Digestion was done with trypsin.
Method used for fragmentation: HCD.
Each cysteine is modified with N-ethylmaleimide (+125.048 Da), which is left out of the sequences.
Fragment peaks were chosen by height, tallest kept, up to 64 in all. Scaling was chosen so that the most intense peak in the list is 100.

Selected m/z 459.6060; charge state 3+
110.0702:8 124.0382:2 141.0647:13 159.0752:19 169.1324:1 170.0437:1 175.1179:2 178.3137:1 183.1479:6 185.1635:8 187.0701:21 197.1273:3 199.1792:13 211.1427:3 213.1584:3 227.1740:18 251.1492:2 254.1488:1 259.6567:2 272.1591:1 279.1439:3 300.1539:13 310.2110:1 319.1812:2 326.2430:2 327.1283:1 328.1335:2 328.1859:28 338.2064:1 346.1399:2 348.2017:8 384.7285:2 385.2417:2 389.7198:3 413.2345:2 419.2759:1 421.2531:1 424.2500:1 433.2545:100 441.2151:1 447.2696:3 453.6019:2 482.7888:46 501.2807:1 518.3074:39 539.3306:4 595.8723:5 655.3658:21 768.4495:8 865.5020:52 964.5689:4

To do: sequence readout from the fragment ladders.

Precursor neutral mass is 1375.796 Da (m/z 459.6060, charge state 3+).

y series, C-terminal residue first, counted from water plus a proton (19.018):
y1 175.1179: +156.1001 = R
y3 421.2531: +246.1352 = possibly F + V
y4 518.3074: +97.0543 = P
y5 655.3658: +137.0584 = H
y6 768.4495: +113.0837 = L/I
y7 865.5020: +97.0525 = P
y8 964.5689: +99.0669 = V
Last y -> MH+ (whole peptide): 412.23 = a gap of unknown composition

Beginning at a proton (1.007), read the b ions from the N-terminus:
b? 187.0701: +186.0628 = possibly W, or A + D, or E + G
b? 300.1539: +113.0838 = L/I
b? 413.2345: +113.0806 = L/I

That gives <186.0628>LLVPLHP<246.1352>R; these steps do not settle the rest. I and L are not distinguished.

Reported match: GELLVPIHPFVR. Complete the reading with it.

The gap of 186.0628 is GE, calculated 186.064.
The gap of 246.1352 is FV, calculated 246.137.
Peptide mass: 1375.798 Da (calculated).

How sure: 99%
Fragment matches: 110.0702 [immonium H], 159.0752 [a2], 169.1324 [VP-CO internal], 175.1179 [y1], 183.1479 [PI-CO internal], 185.1635 [LV-CO internal], 187.0701 [b2], 197.1273 [VP internal], 199.1792 [LL-CO internal], 211.1427 [PI internal], 213.1584 [LV internal], 227.1740 [LL internal], 251.1492 [IH internal], 259.6567 [y4^2], 272.1591 [a3], 300.1539 [b3], 310.2110 [LVP internal], 326.2430 [LLV internal], 328.1859 [y5^2], 348.2017 [PIH internal], 384.7285 [y6^2], 385.2417 [a4], 413.2345 [b4], 421.2531 [y3], 433.2545 [y7^2], 447.2696 [VPIH internal], 453.6019 [prec-H2O^3], 482.7888 [y8^2], 501.2807 [y4-NH3], 518.3074 [y4], 539.3306 [y9^2], 595.8723 [y10^2], 655.3658 [y5], 768.4495 [y6], 865.5020 [y7], 964.5689 [y8]